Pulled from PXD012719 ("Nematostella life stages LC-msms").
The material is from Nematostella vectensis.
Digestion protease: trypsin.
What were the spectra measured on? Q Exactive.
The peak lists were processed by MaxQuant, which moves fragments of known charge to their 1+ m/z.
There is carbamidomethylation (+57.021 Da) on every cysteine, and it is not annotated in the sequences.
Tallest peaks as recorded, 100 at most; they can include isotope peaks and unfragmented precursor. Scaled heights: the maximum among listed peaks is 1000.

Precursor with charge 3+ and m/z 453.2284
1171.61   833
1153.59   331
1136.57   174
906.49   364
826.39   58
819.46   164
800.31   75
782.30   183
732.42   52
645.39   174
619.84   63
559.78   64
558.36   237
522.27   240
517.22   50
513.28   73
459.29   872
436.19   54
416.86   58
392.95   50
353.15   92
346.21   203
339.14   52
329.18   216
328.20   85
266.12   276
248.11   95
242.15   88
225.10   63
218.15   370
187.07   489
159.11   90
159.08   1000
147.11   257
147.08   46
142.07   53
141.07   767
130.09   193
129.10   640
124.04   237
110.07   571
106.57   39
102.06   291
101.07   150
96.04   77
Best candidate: GEGAHSSSSVLQAK
Confidence: high
Modified residues: none
Precursor error: +0.0 ppm
Share of listed intensity explained: 81%
Backbone bonds with an ion: 11 of 13
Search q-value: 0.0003
Residues whose order the peaks leave open: G1-E2, G3-A4
Peak identities: imm Q at 101.07, imm E at 102.06, imm H at 110.07, y1-H2O at 129.10, y1-NH3 at 130.09, y1 at 147.11, a2 at 159.08, b2 at 187.07, y2 at 218.15, int. HS at 225.10, int. LQ at 242.15, int. GAH at 266.12, y3-H2O at 328.20, y3-NH3 at 329.18, y3 at 346.21, int. GAHS at 353.15, y4 at 459.29, y10-H2O^2+ at 513.28, y10^2+ at 522.27, y5 at 558.36, y6 at 645.39, y7 at 732.42, b9-H2O at 782.30, b9 at 800.31, y8 at 819.46, y9 at 906.49, y12-H2O at 1153.59, y12 at 1171.61